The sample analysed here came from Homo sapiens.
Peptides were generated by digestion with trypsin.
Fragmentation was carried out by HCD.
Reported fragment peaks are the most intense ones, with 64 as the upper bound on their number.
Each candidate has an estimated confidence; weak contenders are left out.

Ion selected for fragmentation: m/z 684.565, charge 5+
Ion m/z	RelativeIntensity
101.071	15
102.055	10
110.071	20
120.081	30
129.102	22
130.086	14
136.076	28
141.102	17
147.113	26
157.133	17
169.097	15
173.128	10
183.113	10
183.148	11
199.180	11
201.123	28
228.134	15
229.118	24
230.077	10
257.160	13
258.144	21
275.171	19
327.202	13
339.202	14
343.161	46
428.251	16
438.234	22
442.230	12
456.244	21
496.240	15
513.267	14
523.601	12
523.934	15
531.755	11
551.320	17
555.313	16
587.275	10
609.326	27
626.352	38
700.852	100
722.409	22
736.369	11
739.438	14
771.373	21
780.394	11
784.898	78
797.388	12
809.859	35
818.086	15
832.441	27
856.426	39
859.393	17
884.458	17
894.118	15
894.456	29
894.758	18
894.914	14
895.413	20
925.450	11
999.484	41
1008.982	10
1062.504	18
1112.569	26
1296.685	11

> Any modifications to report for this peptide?
No, none.

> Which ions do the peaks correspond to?
700.852: y11 2+, 784.898: y13 2+, 343.161: b3, 856.426: y22 3+, 626.352: b6, 894.456: y23 3+ M+1, 136.076: imm. Y, 201.123: a2, 609.326: b6-NH3, 147.113: y1, 229.118: b2, 129.102: y1-H2O, 438.234: y3, 722.409: b7-NH3, 456.244: b4, 258.144: y2-NH3, 110.071: imm. H, 275.171: y2, 1062.504: y8, 551.320: y4, 141.102: internal-PA-CO, 428.251: a4, 555.313: b5, 169.097: internal-PA, 228.134: internal-NL, 818.086: y21 3+, 523.934: y13 3+ M+1, 101.071: imm. Q, 894.118: y23 3+, 739.438: b7, 339.202: internal-PLQ, 130.086: y1-NH3, 327.202: internal-NLV, 257.160: y2-H2O, 442.230: internal-DNLV, 797.388: y6, 523.601: y13 3+, 736.369: y12 2+, 925.450: y7, 780.394: y20 3+, 531.755: y8 2+, 230.077: internal-DN, 587.275: y9-NH3 2+

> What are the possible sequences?
LDNLVAILDINRLGQSDPAPLQHQMDIYQK
Match probability: 99%
Next best: none in contention

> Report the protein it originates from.
Transketolase (TKT, P29401), residues 175 to 204.

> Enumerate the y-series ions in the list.
y1, y2, y3, y4, y6, y7, y8, y11, y12, y13, y20, y21, y22 and y23.

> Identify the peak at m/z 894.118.
m/z 894.118 = y23 3+; the last 23 residues (LDINRLGQSDPAPLQHQMDIYQK), charge 3+.